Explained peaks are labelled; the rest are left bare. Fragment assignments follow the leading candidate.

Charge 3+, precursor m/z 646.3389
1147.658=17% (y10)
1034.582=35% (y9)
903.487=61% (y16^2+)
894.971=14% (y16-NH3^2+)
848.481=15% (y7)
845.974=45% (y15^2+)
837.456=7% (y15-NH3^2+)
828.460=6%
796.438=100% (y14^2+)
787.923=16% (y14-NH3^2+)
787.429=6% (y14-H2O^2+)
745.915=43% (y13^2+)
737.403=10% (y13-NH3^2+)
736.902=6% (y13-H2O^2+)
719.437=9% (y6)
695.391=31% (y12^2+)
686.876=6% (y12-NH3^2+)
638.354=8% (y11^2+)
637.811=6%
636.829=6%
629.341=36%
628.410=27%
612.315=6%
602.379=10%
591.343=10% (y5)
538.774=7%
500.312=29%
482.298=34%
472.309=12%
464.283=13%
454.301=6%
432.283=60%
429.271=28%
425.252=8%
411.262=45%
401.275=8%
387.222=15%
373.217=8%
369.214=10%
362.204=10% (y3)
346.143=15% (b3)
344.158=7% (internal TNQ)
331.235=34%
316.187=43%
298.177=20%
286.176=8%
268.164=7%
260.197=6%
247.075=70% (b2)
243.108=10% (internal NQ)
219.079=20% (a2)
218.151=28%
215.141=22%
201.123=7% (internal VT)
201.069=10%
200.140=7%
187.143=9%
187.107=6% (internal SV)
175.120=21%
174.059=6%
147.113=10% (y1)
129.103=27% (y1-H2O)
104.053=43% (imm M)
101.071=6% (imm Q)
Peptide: MDVTTNQISVEKTKNTK (0.99)
Elemental formula: C80H141N23O30S; Monoisotopic mass: 1935.9935 Da; Precursor mass error: +0.7 ppm; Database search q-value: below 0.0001; From protein: Branched-chain-amino-acid aminotransferase (Celly_0337, F0RHR3); Location: 1-17; Organism: Cellulophaga lytica

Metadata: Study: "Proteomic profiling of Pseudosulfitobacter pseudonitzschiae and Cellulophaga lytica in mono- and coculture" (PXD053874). The study covers Cellulophaga lytica and Pseudosulfitobacter pseudonitzschiae. Conditions of this sample: material: cells from agar colonies; medium: RMAR agar (1.2% agar). Digest: trypsin. Fragmentation: HCD; instrument: Orbitrap Exploris 480.